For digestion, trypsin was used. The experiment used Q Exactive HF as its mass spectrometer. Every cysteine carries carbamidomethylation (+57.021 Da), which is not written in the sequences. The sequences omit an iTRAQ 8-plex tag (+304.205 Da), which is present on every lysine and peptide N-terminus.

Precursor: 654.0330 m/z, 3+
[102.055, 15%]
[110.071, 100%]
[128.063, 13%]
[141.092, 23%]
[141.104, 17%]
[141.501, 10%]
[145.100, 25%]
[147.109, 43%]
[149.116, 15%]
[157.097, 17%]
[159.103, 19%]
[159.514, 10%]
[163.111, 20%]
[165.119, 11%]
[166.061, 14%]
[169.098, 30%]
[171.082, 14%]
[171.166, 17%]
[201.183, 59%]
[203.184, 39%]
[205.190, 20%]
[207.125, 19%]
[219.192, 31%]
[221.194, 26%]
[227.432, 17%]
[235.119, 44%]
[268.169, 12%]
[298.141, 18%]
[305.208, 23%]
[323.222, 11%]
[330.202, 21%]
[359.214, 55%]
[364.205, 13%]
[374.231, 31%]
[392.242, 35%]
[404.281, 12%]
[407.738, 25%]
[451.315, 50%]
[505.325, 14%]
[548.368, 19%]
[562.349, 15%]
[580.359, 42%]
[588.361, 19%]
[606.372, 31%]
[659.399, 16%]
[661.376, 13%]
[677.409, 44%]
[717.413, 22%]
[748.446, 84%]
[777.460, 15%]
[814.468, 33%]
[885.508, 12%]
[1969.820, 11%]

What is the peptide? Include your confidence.
SITAAPAETPHEK, 0.99

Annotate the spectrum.
451.315 -> y1 +K; 580.359 -> y2 +E; 717.413 -> y3 +H; 359.214 -> y3(2+); 814.468 -> y4 +P; 407.738 -> y4(2+); 392.242 -> b1 +S; 505.325 -> b2 +I; 606.372 -> b3 +T; 677.409 -> b4 +A; 748.446 -> b5 +A; 562.349 -> y2-H2O; 588.361 -> b3-H2O; 659.399 -> b4-H2O; 169.098 -> int(AP); 235.119 -> int(PH); 102.055 -> immonium E; 110.071 -> immonium H; 305.208 -> whole tag

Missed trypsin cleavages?
Missed cleavages: none.

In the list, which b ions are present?
b1, b2, b3, b4 and b5.

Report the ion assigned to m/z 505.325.
The signal at m/z 505.325 is annotated b2: the first 2 residues (SI), charge 1+.